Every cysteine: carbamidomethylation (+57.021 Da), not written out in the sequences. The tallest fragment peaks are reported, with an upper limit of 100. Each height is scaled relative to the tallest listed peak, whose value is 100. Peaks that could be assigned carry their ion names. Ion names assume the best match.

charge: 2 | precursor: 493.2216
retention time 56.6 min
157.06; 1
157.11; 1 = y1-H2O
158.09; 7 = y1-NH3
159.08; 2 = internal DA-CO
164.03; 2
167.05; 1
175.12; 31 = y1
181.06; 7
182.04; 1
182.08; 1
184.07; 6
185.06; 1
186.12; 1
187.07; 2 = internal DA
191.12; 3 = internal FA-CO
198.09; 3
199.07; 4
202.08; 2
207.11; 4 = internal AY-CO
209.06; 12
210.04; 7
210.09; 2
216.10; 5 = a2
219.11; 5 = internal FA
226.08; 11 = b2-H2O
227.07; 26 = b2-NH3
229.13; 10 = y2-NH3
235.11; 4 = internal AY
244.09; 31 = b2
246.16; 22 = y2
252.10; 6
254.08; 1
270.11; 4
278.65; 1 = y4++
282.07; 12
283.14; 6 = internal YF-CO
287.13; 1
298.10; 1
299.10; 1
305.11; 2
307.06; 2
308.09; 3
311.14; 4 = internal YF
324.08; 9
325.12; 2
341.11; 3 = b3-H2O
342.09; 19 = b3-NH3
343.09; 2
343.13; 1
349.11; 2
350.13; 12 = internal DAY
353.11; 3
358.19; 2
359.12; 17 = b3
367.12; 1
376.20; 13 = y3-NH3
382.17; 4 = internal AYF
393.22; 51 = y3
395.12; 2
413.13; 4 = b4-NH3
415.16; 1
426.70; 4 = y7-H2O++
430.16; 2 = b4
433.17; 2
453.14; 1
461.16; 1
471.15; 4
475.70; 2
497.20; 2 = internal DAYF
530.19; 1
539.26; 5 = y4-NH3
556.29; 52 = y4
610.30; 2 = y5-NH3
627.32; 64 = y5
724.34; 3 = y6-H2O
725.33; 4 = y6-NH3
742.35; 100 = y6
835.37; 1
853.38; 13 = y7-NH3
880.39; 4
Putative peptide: DQDAYFAR (near certain)
Modified residues: none; Theoretical neutral mass: 984.4301 Da; Bond coverage: 6 of 7; From protein: Small ribosomal subunit protein uS9 (rspI, Q5LSS4); Position in protein: 64-71; Organism: Ruegeria pomeroyi; Observed mass: 984.429 Da; Order not fixed by the main ion series: D1-Q2

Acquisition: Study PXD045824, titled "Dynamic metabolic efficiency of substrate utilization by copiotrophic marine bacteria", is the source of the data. Species in the dataset: Alteromonas macleodii and Ruegeria pomeroyi DSS-3. Proteolytic enzyme: trypsin. Instrument of acquisition: Orbitrap Fusion.